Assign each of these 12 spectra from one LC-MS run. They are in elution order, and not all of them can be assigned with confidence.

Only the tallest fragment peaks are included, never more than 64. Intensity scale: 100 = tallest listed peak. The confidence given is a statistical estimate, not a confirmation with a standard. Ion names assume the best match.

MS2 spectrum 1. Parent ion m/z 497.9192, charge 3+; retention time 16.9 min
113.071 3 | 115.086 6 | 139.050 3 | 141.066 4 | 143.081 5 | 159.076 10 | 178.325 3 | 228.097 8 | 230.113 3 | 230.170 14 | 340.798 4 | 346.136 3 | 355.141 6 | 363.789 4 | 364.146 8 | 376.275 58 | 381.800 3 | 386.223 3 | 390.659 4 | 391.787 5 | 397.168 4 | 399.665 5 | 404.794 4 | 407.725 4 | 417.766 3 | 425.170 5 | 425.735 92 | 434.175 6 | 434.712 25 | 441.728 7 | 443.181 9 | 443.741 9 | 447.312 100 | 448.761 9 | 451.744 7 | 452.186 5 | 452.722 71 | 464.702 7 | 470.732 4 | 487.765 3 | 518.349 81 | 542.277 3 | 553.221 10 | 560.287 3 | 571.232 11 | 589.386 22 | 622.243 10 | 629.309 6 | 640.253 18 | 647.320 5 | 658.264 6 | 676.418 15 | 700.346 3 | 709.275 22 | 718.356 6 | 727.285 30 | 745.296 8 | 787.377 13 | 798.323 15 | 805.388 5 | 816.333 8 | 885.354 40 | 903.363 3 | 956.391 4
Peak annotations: 376.28 [y1]; 447.31 [y2]; 518.35 [y3]; 589.39 [y4]; 676.42 [y5]; 397.17 [b1]; 571.23 [b3]; 658.26 [b4]; 745.30 [b5]; 816.33 [b6]; 903.36 [b7]; 386.22 [b2-H3PO4]; 553.22 [b3-H2O]; 560.29 [b4-H3PO4]; 640.25 [b4-H2O]; 647.32 [b5-H3PO4]; 727.29 [b5-H2O]; 718.36 [b6-H3PO4]; 798.32 [b6-H2O]; 805.39 [b7-H3PO4]; 885.35 [b7-H2O]; 956.39 [b8-H2O]; 115.09 [internal-AA-CO]; 141.07 [internal-SA-H2O]; 143.08 [internal-AA]; 159.08 [internal-SA]; 230.11 [internal-ASA]; 230.17 [whole tag]
Possible peptides: {"(tmt)-S(ph)SSSSASAAAK(tmt)": "good", "(tmt)-SS(ph)SSSASAAAK(tmt)": "speculative"}
Formula: C52[13C]8H105N14[15N]2O25P; Backbone bonds with an ion: 9 of 10; Protein: Hydroxyacyl-coenzyme A dehydrogenase, mitochondrial (Hadh, Q61425); Specificity: one end was not made by the enzyme

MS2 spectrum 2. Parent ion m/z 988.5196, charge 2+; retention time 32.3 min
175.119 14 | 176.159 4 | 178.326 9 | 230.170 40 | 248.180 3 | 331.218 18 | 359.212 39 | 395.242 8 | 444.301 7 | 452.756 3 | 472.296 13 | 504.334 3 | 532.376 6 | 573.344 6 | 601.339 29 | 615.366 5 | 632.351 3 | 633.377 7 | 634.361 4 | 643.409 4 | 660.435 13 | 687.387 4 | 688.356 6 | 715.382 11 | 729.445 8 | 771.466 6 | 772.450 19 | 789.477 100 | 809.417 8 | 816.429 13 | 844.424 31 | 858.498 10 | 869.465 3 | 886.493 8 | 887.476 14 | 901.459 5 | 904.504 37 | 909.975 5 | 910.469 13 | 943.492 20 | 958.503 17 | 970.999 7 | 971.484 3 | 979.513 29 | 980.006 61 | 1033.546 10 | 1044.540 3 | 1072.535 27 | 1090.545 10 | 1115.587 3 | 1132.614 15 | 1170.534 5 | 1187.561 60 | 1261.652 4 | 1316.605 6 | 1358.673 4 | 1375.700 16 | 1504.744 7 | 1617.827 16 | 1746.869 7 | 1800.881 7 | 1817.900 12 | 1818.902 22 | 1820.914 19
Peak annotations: 175.12 [y1]; 532.38 [y2]; 660.44 [y3]; 789.48 [y4]; 904.50 [y5]; 1033.55 [y6]; 1132.61 [y7]; 1261.65 [y8]; 1375.70 [y9]; 688.36 [y9^2]; 1504.74 [y10]; 1617.83 [y11]; 809.42 [y11^2]; 359.21 [b1]; 472.30 [b2]; 601.34 [b3]; 715.38 [b4]; 844.42 [b5]; 943.49 [b6]; 1072.54 [b7]; 1187.56 [b8]; 1316.61 [b9]; 901.46 [b11^2]; 643.41 [y3-NH3]; 771.47 [y4-H2O]; 772.45 [y4-NH3]; 886.49 [y5-H2O]; 887.48 [y5-NH3]; 1115.59 [y7-NH3]; 1358.67 [y9-NH3]; 1170.53 [b8-NH3]; 331.22 [a1]; 444.30 [a2]; 573.34 [a3]; 687.39 [a4]; 816.43 [a5]; 1044.54 [a7]; 979.51 [parent-H2O^2]; 980.01 [parent-NH3^2]; 615.37 [internal-EQK(tmt)]; 230.17 [whole tag]
Possible peptides: {"(tmt)-ELENEVEN(deam)EQK(tmt)R": "firm"}
Formula: C77[13C]8H140N20[15N]2O31; Backbone bonds with an ion: 11 of 11

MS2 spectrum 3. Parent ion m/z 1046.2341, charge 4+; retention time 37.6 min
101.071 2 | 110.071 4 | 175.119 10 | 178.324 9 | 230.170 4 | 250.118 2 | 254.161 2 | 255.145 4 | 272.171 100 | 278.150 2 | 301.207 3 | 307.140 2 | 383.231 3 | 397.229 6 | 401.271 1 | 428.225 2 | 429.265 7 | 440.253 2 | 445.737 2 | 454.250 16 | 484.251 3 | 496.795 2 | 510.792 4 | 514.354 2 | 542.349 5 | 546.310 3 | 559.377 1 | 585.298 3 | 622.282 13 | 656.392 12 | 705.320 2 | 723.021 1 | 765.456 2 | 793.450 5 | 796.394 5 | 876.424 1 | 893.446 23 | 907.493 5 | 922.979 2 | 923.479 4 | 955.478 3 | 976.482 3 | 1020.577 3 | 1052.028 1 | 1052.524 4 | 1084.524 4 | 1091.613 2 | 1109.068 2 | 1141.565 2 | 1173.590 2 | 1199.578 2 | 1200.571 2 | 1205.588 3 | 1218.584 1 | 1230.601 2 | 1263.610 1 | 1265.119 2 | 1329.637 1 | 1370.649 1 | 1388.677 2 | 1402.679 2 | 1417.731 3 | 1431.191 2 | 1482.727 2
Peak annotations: 175.12 [y1]; 272.17 [y2]; 484.25 [y4]; 585.30 [y5]; 796.39 [y7]; 893.45 [y8]; 301.21 [b1]; 429.27 [b2]; 542.35 [b3]; 656.39 [b4]; 793.45 [b5]; 397.23 [b5^2]; 907.49 [b6]; 454.25 [b6^2]; 1020.58 [b7]; 510.79 [b7^2]; 1091.61 [b8]; 546.31 [b8^2]; 723.02 [b18^3]; 254.16 [y2-H2O]; 255.15 [y2-NH3]; 876.42 [y8-NH3]; 976.48 [y9-H2O]; 445.74 [b6-NH3^2]; 1417.73 [b11-CH4SO]; 401.27 [a2]; 514.35 [a3]; 765.46 [a5]; 428.23 [internal-N(deam)GRV]; 622.28 [internal-PPNTPD]; 101.07 [Q immonium]; 110.07 [H immonium]; 230.17 [whole tag]
Possible peptides: {"(tmt)-AQINHNIAM(ox)QN(deam)GRVDGSNLEGGSQQGPS(ph)TPPNTPDPR at M+1": "speculative", "(tmt)-AQINHNIAM(ox)QNGRVDGSNLEGGSQQGPST(ph)PPNTPDPR at M+2": "speculative", "(tmt)-AQINHNIAM(ox)QNGRVDGSN(deam)LEGGSQQGPS(ph)TPPNTPDPR at M+1": "speculative", "(tmt)-AQINHNIAM(ox)QNGRVDGSNLEGGS(ph)QQGPSTPPNTPDPR at M+2": "speculative"}

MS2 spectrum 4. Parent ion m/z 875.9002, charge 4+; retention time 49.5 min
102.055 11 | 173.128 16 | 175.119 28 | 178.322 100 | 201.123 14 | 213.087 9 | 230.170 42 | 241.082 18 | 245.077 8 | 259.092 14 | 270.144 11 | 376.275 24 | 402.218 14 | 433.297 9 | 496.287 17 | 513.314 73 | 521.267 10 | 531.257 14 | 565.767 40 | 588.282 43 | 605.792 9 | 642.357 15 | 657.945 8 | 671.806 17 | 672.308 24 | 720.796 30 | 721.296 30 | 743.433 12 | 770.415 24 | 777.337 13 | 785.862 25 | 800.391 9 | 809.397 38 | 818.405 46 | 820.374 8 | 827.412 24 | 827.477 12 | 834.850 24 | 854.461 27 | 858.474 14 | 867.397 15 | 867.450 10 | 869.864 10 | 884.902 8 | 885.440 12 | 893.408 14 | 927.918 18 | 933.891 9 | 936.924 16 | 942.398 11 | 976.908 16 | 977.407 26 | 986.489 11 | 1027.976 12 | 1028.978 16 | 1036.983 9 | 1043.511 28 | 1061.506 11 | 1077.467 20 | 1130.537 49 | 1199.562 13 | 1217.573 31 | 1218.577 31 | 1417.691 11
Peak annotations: 175.12 [y1]; 513.31 [y4]; 642.36 [y5]; 770.42 [y6]; 885.44 [y7]; 986.49 [y8]; 1043.51 [y9]; 1130.54 [y10]; 1217.57 [y11]; 1417.69 [y13]; 402.22 [b2]; 588.28 [b4]; 1061.51 [b8]; 531.26 [b8^2]; 942.40 [b15^2]; 496.29 [y4-NH3]; 1199.56 [y11-H2O]; 827.41 [b6-H2O]; 671.81 [b11-H2O^2]; 785.86 [b13-H2O^2]; 893.41 [b15-H3PO4^2]; 933.89 [b15-NH3^2]; 936.92 [b16-H3PO4^2]; 976.91 [b16-H2O^2]; 977.41 [b16-NH3^2]; 1036.98 [b18-H3PO4^2]; 173.13 [internal-SL-CO]; 201.12 [internal-SL]; 213.09 [internal-PD]; 102.06 [E immonium]; 230.17 [whole tag]; 672.31 [b11-H2O^2 13C]; 1218.58 [y11 13C]
Possible peptides: {"(tmt)-GDADTRTN(deam)SPDLDS(ph)QSLSLSSGTDQEPLQR": "good"}
Formula: C135[13C]4H228N40[15N]O62P; Backbone bonds with an ion: 14 of 29; Protein: Actin-binding LIM protein 2 (Ablim2, Q8BL65)

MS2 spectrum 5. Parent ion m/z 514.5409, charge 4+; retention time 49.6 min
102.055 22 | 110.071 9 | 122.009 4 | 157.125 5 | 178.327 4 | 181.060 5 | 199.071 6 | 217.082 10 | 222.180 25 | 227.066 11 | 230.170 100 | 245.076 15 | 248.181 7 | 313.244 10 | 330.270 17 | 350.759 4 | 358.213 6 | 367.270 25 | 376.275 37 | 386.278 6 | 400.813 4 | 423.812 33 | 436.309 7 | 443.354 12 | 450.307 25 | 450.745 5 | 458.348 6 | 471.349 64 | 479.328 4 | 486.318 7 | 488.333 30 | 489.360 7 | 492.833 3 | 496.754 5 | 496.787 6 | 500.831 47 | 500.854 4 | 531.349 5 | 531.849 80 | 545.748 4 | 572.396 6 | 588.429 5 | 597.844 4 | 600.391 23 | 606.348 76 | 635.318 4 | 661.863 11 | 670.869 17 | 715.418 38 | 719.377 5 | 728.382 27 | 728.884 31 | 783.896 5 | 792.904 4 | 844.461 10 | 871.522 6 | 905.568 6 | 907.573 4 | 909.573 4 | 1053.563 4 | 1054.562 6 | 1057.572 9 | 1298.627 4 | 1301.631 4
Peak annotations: 376.28 [y1]; 367.27 [y2^2]; 423.81 [y3^2]; 488.33 [y4^2]; 531.85 [y5^2]; 606.35 [y6^2]; 670.87 [y7^2]; 728.38 [y8^2]; 792.90 [y9^2]; 471.35 [b2]; 600.39 [b3]; 715.42 [b4]; 358.21 [b4^2]; 844.46 [b5]; 479.33 [y4-H2O^2]; 661.86 [y7-H2O^2]; 719.38 [y8-H2O^2]; 783.90 [y9-H2O^2]; 330.27 [a1]; 443.35 [a2]; 572.40 [a3]; 199.07 [internal-SE-H2O]; 217.08 [internal-SE]; 227.07 [internal-ED-H2O]; 245.08 [internal-ED]; 102.06 [E immonium]; 230.17 [whole tag]; 728.88 [y8^2 13C]
Possible peptides: {"K(tmt)LEDEC(mmts)SELK(tmt)K(tmt)": "firm"}
Formula: C80[13C]12H158N17[15N]3O27S2; Backbone bonds with an ion: 9 of 10

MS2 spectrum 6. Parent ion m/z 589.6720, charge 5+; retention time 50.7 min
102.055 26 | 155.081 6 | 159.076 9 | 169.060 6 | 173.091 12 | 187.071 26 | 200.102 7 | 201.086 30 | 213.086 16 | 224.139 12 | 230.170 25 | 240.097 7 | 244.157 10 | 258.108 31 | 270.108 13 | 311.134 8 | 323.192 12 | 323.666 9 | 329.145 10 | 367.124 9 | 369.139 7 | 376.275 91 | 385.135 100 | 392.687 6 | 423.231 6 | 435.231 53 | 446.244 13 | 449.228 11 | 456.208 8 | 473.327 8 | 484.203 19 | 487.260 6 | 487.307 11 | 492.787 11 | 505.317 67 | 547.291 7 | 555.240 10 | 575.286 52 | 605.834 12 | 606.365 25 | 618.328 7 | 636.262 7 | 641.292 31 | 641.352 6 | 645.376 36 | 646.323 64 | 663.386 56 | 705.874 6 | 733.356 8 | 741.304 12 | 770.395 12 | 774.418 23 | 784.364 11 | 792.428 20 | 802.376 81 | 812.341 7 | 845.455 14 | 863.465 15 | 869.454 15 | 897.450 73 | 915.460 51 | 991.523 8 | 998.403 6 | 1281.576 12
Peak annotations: 376.28 [y1]; 505.32 [y2]; 606.37 [y3]; 663.39 [y4]; 792.43 [y5]; 863.47 [y6]; 991.52 [y8]; 446.24 [b2]; 575.29 [b3]; 646.32 [b4]; 733.36 [b5]; 487.31 [y2-H2O]; 244.16 [y2-H2O^2]; 645.38 [y4-H2O]; 323.19 [y4-H2O^2]; 774.42 [y5-H2O]; 845.46 [y6-H2O]; 423.23 [y6-H2O^2]; 487.26 [y8-H2O^2]; 802.38 [b6-H3PO4]; 915.46 [b7-H3PO4]; 547.29 [a3]; 618.33 [a4]; 159.08 [internal-AS]; 169.06 [internal-GE-H2O]; 173.09 [internal-EA-CO]; 187.07 [internal-GE]; 200.10 [internal-GAA]; 201.09 [internal-EA]; 213.09 [internal-PN(deam)]; 240.10 [internal-AGE-H2O]; 258.11 [internal-AGE]; 270.11 [internal-PN(deam)G]; 329.15 [internal-AGEA]; 385.14 [internal-PN(deam)GD]; 484.20 [internal-PN(deam)GDV]; 555.24 [internal-PN(deam)GDVA]; 102.06 [E immonium]; 230.17 [whole tag]
Possible peptides: {"(tmt)-SEEASS(ph)LPN(deam)GDVAGEAEGAAEGTEK(tmt)": "fair", "(tmt)-SEEASS(ph)LPNGDVAGEAEGAAEGTEK(tmt) at M+1": "speculative"}
Protein: SH3 domain-binding glutamic acid-rich protein (Sh3bgr, Q9WUZ7)

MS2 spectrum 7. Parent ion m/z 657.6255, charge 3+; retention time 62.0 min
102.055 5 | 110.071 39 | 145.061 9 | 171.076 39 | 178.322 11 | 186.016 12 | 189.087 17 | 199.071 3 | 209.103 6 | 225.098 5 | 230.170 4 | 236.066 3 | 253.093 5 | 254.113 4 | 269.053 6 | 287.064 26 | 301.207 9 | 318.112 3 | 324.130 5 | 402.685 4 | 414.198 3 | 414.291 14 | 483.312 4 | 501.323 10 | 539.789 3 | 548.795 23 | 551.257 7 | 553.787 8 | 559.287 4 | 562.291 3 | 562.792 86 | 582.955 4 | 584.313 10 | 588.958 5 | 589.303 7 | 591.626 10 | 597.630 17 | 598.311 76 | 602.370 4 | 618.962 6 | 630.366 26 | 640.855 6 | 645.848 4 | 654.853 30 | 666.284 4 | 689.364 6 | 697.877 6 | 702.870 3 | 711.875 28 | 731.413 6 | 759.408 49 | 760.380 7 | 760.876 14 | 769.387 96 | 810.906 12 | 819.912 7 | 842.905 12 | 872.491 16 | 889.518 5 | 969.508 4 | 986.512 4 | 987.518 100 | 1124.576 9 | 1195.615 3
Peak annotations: 287.06 [y2]; 301.21 [b1]; 414.29 [b2]; 501.32 [b3]; 630.37 [b4]; 759.41 [b5]; 872.49 [b6]; 987.52 [b7]; 1124.58 [b8]; 562.79 [b8^2]; 1195.62 [b9]; 598.31 [b9^2]; 654.85 [b10^2]; 711.88 [b11^2]; 769.39 [b12^2]; 842.91 [b13^2]; 189.09 [y2-H3PO4]; 269.05 [y2-H2O]; 483.31 [b3-H2O]; 969.51 [b7-H2O]; 553.79 [b8-H2O^2]; 589.30 [b9-H2O^2]; 645.85 [b10-H2O^2]; 702.87 [b11-H2O^2]; 760.38 [b12-H2O^2]; 760.88 [b12-NH3^2]; 602.37 [a4]; 731.41 [a5]; 209.10 [internal-HA]; 225.10 [internal-DH-CO]; 253.09 [internal-DH]; 324.13 [internal-DHA]; 414.20 [internal-ALND]; 102.06 [E immonium]; 110.07 [H immonium]; 230.17 [whole tag]
Possible peptides: {"(tmt)-AISEELDHALNDM(ox)T(ph)S": "fair", "(tmt)-AISEELDHALNDM(ox)TS(ph)": "speculative"}
Protein: Tropomyosin alpha-1 chain (Tpm1, P58771)

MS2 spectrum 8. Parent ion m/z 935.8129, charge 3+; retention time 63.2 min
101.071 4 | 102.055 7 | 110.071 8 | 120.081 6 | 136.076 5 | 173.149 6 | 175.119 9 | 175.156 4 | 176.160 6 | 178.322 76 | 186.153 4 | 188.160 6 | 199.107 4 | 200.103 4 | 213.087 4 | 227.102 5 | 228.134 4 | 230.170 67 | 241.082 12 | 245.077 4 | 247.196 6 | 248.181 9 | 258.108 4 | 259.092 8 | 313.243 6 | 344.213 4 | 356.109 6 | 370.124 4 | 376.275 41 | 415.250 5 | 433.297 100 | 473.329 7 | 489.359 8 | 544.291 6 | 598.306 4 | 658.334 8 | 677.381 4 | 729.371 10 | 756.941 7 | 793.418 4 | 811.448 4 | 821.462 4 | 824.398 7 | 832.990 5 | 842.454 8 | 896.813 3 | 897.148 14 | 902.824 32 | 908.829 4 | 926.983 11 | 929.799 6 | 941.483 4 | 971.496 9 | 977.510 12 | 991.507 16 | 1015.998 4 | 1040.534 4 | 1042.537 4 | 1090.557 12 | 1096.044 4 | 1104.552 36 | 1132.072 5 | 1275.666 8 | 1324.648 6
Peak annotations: 376.28 [y1]; 433.30 [y2]; 344.21 [b1]; 415.25 [b2]; 544.29 [b3]; 658.33 [b4]; 729.37 [b5]; 842.45 [b6]; 971.50 [b7]; 1042.54 [b8]; 756.94 [b10^2]; 821.46 [b11^2]; 102.06 [E immonium]; 136.08 [Y immonium]; 230.17 [whole tag]
Possible peptides: {"(tmt)-NAENAIEALK(tmt)EY(ph)EPEMGK(tmt) at M+2": "firm"}
Formula: C111[13C]12H199N25[15N]3O41PS; Backbone bonds with an ion: 12 of 17

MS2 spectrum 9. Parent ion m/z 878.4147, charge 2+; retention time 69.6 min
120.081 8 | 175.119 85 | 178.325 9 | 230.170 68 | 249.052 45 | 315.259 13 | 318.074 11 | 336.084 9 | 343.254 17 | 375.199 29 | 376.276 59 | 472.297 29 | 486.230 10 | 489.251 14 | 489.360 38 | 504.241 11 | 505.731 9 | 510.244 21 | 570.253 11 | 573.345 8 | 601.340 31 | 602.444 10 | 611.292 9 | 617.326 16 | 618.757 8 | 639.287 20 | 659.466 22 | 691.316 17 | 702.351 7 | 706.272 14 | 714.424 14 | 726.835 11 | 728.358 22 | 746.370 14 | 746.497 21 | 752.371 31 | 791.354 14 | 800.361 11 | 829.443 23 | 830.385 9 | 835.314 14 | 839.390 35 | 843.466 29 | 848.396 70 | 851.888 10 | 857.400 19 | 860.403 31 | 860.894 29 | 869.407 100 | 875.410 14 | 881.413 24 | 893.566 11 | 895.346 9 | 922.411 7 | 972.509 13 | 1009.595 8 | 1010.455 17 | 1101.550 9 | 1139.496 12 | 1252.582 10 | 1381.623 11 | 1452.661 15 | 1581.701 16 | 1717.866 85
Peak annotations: 175.12 [y1]; 375.20 [y3]; 504.24 [y4]; 617.33 [y5]; 746.37 [y6]; 875.41 [y7]; 343.25 [b1]; 472.30 [b2]; 639.29 [b3]; 752.37 [b4]; 881.41 [b5]; 1010.46 [b6]; 1139.50 [b7]; 1252.58 [b8]; 1381.62 [b9]; 1452.66 [b10]; 1581.70 [b11]; 486.23 [y4-H2O]; 728.36 [y6-H2O]; 857.40 [y7-H2O]; 315.26 [a1]; 611.29 [a3]; 869.41 [parent-H2O^2]; 230.17 [whole tag]
Possible peptides: {"(tmt)-IEELEEEIEAER with a potassium ion in place of a proton (+37.956 Da) (unlocalised)": "tentative", "(tmt)-IEELEEELEAER and a potassium ion in place of a proton (+37.956 Da), position not fixed by the fragments": "tentative"}

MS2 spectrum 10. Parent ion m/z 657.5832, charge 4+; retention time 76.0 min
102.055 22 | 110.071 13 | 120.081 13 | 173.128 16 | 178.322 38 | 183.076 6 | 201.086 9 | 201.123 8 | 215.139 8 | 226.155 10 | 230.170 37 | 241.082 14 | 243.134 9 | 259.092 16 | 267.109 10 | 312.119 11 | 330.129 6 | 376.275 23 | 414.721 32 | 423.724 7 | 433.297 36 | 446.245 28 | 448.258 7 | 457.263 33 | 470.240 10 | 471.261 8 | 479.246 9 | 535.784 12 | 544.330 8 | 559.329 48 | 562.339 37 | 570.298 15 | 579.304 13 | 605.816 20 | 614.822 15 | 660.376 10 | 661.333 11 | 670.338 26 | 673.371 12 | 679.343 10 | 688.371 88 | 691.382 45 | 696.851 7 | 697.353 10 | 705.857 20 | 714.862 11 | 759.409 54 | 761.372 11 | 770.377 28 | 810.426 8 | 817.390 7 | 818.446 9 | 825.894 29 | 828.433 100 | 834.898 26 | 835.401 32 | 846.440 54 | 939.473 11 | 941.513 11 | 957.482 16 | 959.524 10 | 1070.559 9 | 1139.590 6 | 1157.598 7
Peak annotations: 376.28 [y1]; 433.30 [y2]; 562.34 [y3]; 691.38 [y4]; 414.72 [y5^2]; 957.48 [y6]; 479.25 [y6^2]; 535.78 [y7^2]; 1157.60 [y8]; 579.30 [y8^2]; 614.82 [y9^2]; 679.34 [y10^2]; 714.86 [y11^2]; 446.25 [b2]; 559.33 [b3]; 828.43 [b6]; 941.51 [b7]; 1070.56 [b8]; 544.33 [y3-H2O]; 673.37 [y4-H2O]; 939.47 [y6-H2O]; 470.24 [y6-H2O^2]; 1139.59 [y8-H2O]; 570.30 [y8-H2O^2]; 605.82 [y9-H2O^2]; 670.34 [y10-H2O^2]; 705.86 [y11-H2O^2]; 770.38 [y12-H2O^2]; 834.90 [y13-H2O^2]; 810.43 [b6-H2O]; 173.13 [internal-SL-CO]; 183.08 [internal-Q(-nh3)A]; 201.09 [internal-EA]; 201.12 [internal-SL]; 215.14 [internal-EL-CO]; 241.08 [internal-EE-H2O]; 243.13 [internal-EL]; 259.09 [internal-EE]; 267.11 [internal-EH]; 312.12 [internal-EEA-H2O]; 330.13 [internal-EEA]; 102.06 [E immonium]; 110.07 [H immonium]; 230.17 [whole tag]; 835.40 [y13-H2O^2 13C]
Possible peptides: {"(tmt)-SELQ(-nh3)ASLEEAEASLEHEEGK(tmt)": "fair"}

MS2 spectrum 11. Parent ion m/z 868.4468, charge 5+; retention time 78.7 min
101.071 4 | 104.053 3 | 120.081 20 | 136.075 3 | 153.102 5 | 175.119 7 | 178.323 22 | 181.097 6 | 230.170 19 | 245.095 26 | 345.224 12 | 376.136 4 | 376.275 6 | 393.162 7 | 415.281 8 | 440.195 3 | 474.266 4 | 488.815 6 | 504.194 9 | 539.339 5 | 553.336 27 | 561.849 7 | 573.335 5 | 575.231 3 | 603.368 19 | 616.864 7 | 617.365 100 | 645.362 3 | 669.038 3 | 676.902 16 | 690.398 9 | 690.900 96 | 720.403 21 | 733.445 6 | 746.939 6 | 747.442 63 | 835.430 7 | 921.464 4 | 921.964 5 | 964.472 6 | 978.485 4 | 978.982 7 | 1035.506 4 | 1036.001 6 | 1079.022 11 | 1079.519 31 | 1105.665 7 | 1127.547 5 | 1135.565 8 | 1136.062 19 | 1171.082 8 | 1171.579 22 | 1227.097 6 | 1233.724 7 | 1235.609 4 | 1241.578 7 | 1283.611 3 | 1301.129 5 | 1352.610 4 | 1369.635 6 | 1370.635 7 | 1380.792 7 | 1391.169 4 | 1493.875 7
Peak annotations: 175.12 [y1]; 345.22 [y3]; 474.27 [y4]; 573.34 [y5]; 720.40 [y6]; 835.43 [y7]; 964.47 [y8]; 1241.58 [y11]; 1369.64 [y12]; 921.46 [y14^2]; 978.49 [y15^2]; 1035.51 [y16^2]; 1079.02 [y17^2]; 1135.57 [y18^2]; 1171.08 [y19^2]; 1235.61 [y20^2]; 1301.13 [y21^2]; 415.28 [b3^2]; 488.82 [b4^2]; 1105.67 [b5]; 553.34 [b5^2]; 1233.72 [b6]; 617.37 [b6^2]; 1380.79 [b7]; 690.90 [b7^2]; 1493.88 [b8]; 747.44 [b8^2]; 1352.61 [y12-NH3]; 1227.10 [y20-NH3^2]; 245.10 [internal-PM(ox)]; 376.14 [internal-PM(ox)M]; 101.07 [Q immonium]; 104.05 [M immonium]; 120.08 [F immonium]; 136.08 [Y immonium]; 230.17 [whole tag]; 921.96 [y14^2 13C]; 978.98 [y15^2 13C]; 1036.00 [y16^2 13C]; 1136.06 [y18^2 13C]; 1171.58 [y19^2 13C]; 1370.64 [y12 13C]
Possible peptides: {"(tmt)-K(tmt)IEFEQFLPM(ox)MQ(deam)AISNNK(tmt)DQGGYEDFVEGLR": "tentative", "(tmt)-K(tmt)IEFEQFLPM(ox)MQAISN(deam)NK(tmt)DQGGYEDFVEGLR": "speculative", "(tmt)-K(tmt)IEFEQFLPM(ox)MQAISNN(deam)K(tmt)DQGGYEDFVEGLR": "speculative", "(tmt)-K(tmt)IEFEQFLPM(ox)MQAISNNK(tmt)DQGGYEDFVEGLR at M+1": "speculative"}
Protein: Myosin light chain 1/3, skeletal muscle isoform (Myl1, P05977)

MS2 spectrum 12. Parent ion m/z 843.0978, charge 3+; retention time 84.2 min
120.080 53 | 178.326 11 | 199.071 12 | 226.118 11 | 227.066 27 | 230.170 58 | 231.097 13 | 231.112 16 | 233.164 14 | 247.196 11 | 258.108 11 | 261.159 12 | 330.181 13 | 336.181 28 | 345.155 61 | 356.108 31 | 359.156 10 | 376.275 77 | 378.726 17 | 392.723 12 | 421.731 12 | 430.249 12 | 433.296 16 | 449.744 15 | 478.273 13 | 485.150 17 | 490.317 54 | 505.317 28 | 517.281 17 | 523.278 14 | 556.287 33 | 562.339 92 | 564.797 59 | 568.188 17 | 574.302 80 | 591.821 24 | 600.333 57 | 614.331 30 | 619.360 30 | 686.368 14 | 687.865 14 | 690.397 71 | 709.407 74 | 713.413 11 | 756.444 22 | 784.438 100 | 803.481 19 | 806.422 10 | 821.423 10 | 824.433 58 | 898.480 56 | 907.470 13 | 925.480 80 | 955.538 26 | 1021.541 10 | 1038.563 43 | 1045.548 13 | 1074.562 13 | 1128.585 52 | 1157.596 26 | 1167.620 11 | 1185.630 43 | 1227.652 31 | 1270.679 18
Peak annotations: 376.28 [y1]; 505.32 [y2]; 562.34 [y3]; 709.41 [y4]; 430.25 [b2]; 517.28 [b3]; 574.30 [b4]; 784.44 [b6]; 898.48 [b7]; 1045.55 [b8]; 556.29 [b4-H2O]; 1128.59 [b9-H3PO4]; 1227.65 [b10-H3PO4]; 756.44 [a6]; 120.08 [F immonium]; 230.17 [whole tag]
Possible peptides: {"(tmt)-EASGPINFT(ph)VFLTMFGEK(tmt) at M+1": "good", "(tmt)-EASGPINFTVFLT(ph)MFGEK(tmt) at M+1": "speculative"}
Formula: C108[13C]8H179N22[15N]2O34PS; Backbone bonds with an ion: 10 of 17

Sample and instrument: Source organism: Mus musculus. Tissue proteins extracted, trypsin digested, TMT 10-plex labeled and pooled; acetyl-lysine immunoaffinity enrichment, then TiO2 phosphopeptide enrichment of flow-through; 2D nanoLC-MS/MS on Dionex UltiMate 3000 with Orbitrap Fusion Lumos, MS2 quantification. Sample conditions: strain: C57BL/6J; material: quadriceps muscle; extract: TiO2 phosphopeptide enrichment (acetyl-lysine flow-through); sex: female; mixed groups: young, aged, aged + Corylin, pooled reference. Proteolysis: trypsin. Measurements were performed with Orbitrap Fusion Lumos as the instrument.